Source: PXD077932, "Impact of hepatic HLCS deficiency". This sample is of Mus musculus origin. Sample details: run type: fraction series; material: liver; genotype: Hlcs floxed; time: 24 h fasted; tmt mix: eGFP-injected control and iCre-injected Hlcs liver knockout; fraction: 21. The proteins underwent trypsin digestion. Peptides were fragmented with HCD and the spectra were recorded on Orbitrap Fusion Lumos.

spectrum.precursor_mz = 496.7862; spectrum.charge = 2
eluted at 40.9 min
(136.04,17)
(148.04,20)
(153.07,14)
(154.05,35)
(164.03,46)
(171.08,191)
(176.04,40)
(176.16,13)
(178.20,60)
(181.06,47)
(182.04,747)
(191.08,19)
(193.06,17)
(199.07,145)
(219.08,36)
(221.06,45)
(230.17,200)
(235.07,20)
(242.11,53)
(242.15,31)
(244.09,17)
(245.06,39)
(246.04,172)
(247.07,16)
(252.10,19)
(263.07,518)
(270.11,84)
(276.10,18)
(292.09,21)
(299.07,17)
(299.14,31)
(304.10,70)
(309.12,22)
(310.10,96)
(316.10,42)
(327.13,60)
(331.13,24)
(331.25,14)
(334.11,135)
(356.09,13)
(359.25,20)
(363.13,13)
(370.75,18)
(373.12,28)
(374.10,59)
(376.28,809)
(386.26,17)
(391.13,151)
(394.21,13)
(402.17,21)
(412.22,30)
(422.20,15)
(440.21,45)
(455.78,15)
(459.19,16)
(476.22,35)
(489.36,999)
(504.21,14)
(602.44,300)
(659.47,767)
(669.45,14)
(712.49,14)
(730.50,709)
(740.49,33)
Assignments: 376.28 is y1+ +K(tmt) | 489.36 is y2+ +L | 602.44 is y3+ +L | 659.47 is y4+ +G | 334.11 is b3+ +(ac)-M(ox)SG | 391.13 is b4+ +G | 504.21 is b5+ +L | 359.25 is y1-NH3+ | 270.11 is b3-CH4SO+ | 316.10 is b3-H2O+ | 327.13 is b4-CH4SO+ | 373.12 is b4-H2O+ | 440.21 is b5-CH4SO+ | 363.13 is a4+ | 476.22 is a5+ | 230.17 is intact tag
Call: (ac)-M(ox)SGGLLK(tmt) (probable)
Mods: acetylation on the N-terminus, oxidation on M1 and a TMT 6/10/11-plex tag on K7 | Elemental formula: C40[13C]4H78N9[15N]O13S | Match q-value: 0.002 | From protein: Nuclear cap-binding protein subunit 2 (Ncbp2, Q9CQ49) | Protein positions: 1-7 | Taxon: Mus musculus | Neutral mass: 991.558 Da | Residues the ladder does not order: M1-G3